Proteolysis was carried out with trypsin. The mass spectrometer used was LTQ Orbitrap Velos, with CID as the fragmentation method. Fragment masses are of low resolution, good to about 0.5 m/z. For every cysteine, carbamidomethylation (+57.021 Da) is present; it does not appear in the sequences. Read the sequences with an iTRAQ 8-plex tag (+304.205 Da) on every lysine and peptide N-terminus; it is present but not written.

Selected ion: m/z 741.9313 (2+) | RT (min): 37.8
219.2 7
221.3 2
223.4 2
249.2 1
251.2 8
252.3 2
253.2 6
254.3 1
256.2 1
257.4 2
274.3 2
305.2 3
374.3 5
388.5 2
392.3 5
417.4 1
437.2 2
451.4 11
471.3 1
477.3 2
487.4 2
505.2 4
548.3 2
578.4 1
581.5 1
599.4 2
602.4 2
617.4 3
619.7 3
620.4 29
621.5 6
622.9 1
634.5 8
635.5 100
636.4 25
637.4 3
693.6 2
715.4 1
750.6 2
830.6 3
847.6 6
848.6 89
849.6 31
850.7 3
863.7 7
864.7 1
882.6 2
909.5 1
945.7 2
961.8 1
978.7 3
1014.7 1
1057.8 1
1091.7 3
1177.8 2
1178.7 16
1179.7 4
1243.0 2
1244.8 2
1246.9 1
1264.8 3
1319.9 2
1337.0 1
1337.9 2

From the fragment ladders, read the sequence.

At charge 2+, a precursor m/z of 741.9313 gives a neutral mass of 1481.848 Da.

The y ions, taken from the C-terminus, build up from water plus a proton (19.018):
y1 451.4: +432.4 = K(+304.21)
y3 635.5: +184.1 = a gap that may be A + L/I, or P + S (this step gives no order)
y4 750.6: +115.1 = D
y5 863.7: +113.1 = L/I
y6 978.7: +115.0 = D
y7 1091.7: +113.0 = L/I
From: last y ion; to: whole peptide (MH+); difference: 391.2 = S with the terminal +304.21

For the b series, read from the N-terminus and start from a proton (1.007):
b1 392.3: +391.3 = S with the terminal +304.21
b3 620.4: +228.1 = a gap that may be D + L/I, or E + V, or M + P, or N + N (this step gives no order)
b5 848.6: +228.2 = a gap that may be D + L/I, or E + V, or M + P, or N + N (this step gives no order)
b6 945.7: +97.1 = P
The last b ion falls 519.1 short of MH+ minus water, which corresponds to a gap that may be K(+304.21) + S (this step gives no order)

Joining the ladders at b 945.7 and y 451.4: 86.8 = S

We match the spectrum to SLDLDPSK, calculated mass 1481.855 Da. Telling L from I takes more than these masses.

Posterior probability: 0.99
Labelled peaks: y3 = 635.5; b5 = 848.6; b5 M+1 = 849.6; b3 = 620.4; y3 M+1 = 636.4; y1 = 451.4; y5 = 863.7; b3 M+1 = 621.5; b1 = 392.3; b5-H2O = 830.6; y6 = 978.7; y7 = 1091.7; y3-H2O = 617.4; b6 = 945.7; y4 = 750.6; y5 M+1 = 864.7